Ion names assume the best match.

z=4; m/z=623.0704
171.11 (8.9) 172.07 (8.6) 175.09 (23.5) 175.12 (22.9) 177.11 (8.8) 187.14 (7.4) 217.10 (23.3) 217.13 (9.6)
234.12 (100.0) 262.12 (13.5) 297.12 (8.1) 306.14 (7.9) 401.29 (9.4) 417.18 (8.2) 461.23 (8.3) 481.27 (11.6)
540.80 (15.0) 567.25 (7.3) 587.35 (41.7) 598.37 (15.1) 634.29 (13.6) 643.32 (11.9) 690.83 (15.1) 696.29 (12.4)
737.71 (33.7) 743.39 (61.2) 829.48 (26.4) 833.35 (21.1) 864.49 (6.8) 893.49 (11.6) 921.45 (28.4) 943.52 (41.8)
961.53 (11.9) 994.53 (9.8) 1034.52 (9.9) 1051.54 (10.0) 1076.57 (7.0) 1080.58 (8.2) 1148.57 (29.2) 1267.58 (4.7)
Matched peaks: 175.12 (y1) | 401.29 (y3) | 587.35 (y5) | 829.48 (y7) | 943.52 (y8) | 1080.58 (y9) | 540.80 (y9++) | 743.39 (y18+++) | 262.12 (b2) | 234.12 (a2) | 171.11 (int IG)
Best hit: NFPFERLYDLNHNEIGELIR
Assignment confidence: probable
Could also be: n/a
Mods: none | Chemical formula: C113H169N31O33 | Error: +1.0 ppm | Intensity explained: 48% | Bonds covered: 7 of 19 | Measured neutral mass: 2488.252 Da | Order not shown by the fragments: N1-F2, P3-N11, E14-I15, G16-E17

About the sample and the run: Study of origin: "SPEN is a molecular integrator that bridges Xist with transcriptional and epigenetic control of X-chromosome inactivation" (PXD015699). Sample origin: Mus musculus. Conditions of this sample: material: nuclear extract; extract: GFP-trap immunoprecipitate. Digestion: trypsin. Instrument used: Q Exactive HF-X. Fragmentation used: HCD.